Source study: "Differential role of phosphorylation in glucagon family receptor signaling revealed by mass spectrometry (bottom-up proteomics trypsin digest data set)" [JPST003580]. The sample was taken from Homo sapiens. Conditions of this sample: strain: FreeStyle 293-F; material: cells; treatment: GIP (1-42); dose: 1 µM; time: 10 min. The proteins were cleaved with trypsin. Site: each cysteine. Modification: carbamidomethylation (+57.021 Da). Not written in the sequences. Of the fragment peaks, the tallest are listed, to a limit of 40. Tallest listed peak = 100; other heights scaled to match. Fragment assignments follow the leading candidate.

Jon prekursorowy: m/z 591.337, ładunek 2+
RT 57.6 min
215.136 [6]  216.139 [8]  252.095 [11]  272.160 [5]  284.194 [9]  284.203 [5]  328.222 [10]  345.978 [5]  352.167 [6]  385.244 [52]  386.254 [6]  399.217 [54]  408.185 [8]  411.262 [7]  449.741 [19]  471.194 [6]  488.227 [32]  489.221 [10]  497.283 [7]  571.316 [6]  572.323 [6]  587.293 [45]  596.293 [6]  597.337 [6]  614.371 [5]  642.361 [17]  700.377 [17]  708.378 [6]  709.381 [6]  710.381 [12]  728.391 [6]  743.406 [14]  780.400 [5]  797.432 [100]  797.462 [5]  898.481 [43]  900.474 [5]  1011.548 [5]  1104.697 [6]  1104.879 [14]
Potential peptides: unassigned
Measured neutral mass: 1180.659 Da